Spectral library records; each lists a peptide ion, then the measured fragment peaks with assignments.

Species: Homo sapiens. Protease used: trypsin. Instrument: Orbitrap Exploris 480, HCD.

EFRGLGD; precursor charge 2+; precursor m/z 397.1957
mz 120.081; abundance 225; ion Imm-F
mz 127.051; abundance 55
mz 129.103; abundance 152
mz 130.087; abundance 37
mz 131.081; abundance 29
mz 134.045; abundance 1000; ion y1
mz 136.076; abundance 48
mz 143.118; abundance 32
mz 145.061; abundance 28
mz 147.113; abundance 40
mz 173.055; abundance 137; ion y2-H2O
mz 175.118; abundance 91
mz 191.066; abundance 541; ion y2
mz 228.470; abundance 124
mz 231.114; abundance 75
mz 249.124; abundance 76; ion a2
mz 251.151; abundance 34
mz 279.163; abundance 171
mz 284.162; abundance 42
mz 288.168; abundance 66
mz 379.185; abundance 46
mz 415.209; abundance 116; ion b3-H2O
mz 425.262; abundance 28
mz 433.217; abundance 42; ion b3
mz 444.236; abundance 145
mz 445.233; abundance 31
mz 455.200; abundance 91
mz 470.309; abundance 29
mz 472.230; abundance 771; ion b4-H2O
mz 490.241; abundance 69; ion b4
mz 517.273; abundance 136; ion y5
mz 557.319; abundance 573
mz 575.329; abundance 193; ion a5
mz 585.314; abundance 268; ion b5-H2O
mz 603.326; abundance 74; ion b5
mz 614.341; abundance 171
mz 632.347; abundance 36
mz 642.334; abundance 363; ion b6-H2O
mz 660.343; abundance 72; ion b6
mz 664.339; abundance 113; ion y6
Conf.: almost certain, 99%